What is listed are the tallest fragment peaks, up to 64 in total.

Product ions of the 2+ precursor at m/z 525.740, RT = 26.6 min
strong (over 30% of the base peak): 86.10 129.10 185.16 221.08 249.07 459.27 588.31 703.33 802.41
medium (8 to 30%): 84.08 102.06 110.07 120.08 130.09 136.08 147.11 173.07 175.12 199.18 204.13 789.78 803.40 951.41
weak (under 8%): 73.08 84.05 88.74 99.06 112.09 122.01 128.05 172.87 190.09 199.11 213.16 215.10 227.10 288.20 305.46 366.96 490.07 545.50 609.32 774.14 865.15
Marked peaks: 175.12 is y(1), 288.20 is y(2), 459.27 is y(4), 588.31 is y(5), 703.33 is y(6), 802.41 is y(7), 951.41 is y(8), 249.07 is b(2), 221.08 is a(2), 215.10 is VD internal, 84.05 is imm. E-H2O, 86.10 is imm. L/I, 102.06 is imm. E, 112.09 is imm. R-NH3
Sequences that fit:
* VC[Methylthio]VDEGNLR: 0.99
Modified residues: methylthio (MMTS) blocking on C2
Bonds covered: 7 of 8
Precursor neutral mass: 1049.465 Da
Stretches of unproven order: G6-N7

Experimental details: organism=Diaphorina citri. Cleavage enzyme: trypsin. Data acquired on Q Exactive.